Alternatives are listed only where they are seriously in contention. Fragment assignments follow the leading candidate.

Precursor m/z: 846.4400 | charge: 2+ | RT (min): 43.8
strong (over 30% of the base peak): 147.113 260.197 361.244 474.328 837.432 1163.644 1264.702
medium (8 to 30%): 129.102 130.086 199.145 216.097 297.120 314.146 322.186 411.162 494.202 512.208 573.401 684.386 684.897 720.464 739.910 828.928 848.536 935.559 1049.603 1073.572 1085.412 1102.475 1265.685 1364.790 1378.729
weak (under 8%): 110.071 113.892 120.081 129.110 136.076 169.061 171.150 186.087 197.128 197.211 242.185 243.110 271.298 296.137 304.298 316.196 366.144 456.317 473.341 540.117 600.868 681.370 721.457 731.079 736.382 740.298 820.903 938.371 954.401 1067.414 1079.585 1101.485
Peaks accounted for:
* 120.081 = imm F
* 129.102 = y1-H2O
* 130.086 = y1-NH3
* 147.113 = y1
* 169.061 = b2-NH3
* 186.087 = b2
* 216.097 = internal NT
* 242.185 = y2-H2O
* 243.110 = internal QN
* 260.197 = y2
* 296.137 = b3-H2O
* 297.120 = b3-NH3
* 314.146 = b3
* 361.244 = y3
* 411.162 = b4-NH3
* 456.317 = y4-H2O
* 474.328 = y4
* 512.208 = b5-NH3
* 573.401 = y5
* 681.370 = y12-NH3^2
* 720.464 = y6
* 740.298 = b7-NH3
* 837.432 = precursor-H2O^2
* 848.536 = y7
* 935.559 = y8
* 954.401 = b9-H2O
* 1049.603 = y9
* 1101.485 = b10-H2O
* 1102.475 = b10-NH3
* 1163.644 = y10
* 1264.702 = y11
* 1378.729 = y12
Sequence: QGQNTNNSQFVITLK
Estimated confidence: 99%
Also possible: none close
Calculated monoisotopic mass: 1690.8638 Da
Error: +0.9 ppm
Share of listed intensity explained: 71%
Source protein: E3 SUMO-protein ligase RanBP2 (RANBP2, P49792)
Protein's organism: Homo sapiens
Order not shown by the fragments: Q1-G2

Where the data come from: The biological source of the sample is Homo sapiens. Fragmentation type: HCD.